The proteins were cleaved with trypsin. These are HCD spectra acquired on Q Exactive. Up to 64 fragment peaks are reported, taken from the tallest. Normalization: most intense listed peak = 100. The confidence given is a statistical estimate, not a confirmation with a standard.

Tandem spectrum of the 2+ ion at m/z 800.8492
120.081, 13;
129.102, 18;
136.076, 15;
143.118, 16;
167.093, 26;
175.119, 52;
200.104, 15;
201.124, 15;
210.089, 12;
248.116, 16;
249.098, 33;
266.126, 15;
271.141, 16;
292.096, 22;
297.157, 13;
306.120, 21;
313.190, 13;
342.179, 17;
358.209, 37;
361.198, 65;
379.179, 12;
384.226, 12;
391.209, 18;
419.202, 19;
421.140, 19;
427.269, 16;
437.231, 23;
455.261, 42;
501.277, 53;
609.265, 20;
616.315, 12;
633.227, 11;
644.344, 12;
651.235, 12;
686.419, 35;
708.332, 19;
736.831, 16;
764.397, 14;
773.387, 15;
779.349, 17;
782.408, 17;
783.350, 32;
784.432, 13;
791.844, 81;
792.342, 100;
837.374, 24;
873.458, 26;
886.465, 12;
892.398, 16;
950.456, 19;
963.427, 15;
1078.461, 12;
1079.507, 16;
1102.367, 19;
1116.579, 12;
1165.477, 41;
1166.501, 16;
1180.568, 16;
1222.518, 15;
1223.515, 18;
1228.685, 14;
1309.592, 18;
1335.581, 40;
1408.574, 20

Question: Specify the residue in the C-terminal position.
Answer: R = arginine.

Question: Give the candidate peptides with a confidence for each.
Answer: QHGISDAATDEDWR
Reliability: 0.90
Next best: -

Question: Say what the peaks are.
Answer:
175.12: y1 +R
361.20: y2 +W
963.43: y8
1078.46: y9 +D
1165.48: y10 +S
1335.58: y12 +GI
736.83: y13^2+ +H
266.13: b2 +QH
248.12: b2-H2O
249.10: b2-NH3
306.12: b3-NH3
419.20: b4-NH3
1222.52: b12-H2O
1408.57: b13-H2O
791.84: precursor-H2O^2+
792.34: precursor-NH3^2+
1223.52: b12-H2O isotope

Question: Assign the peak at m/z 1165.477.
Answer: The peak at m/z 1165.477 comes from y10, that is, the last 10 residues (SDAATDEDWR), charge 1+.

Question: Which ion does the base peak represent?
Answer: Identity of m/z 792.342: precursor-NH3^2+ - the whole peptide after loss of ammonia.

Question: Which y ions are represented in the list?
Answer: y1, y2, y8, y9, y10, y12 and y13.

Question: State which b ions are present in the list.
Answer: b2.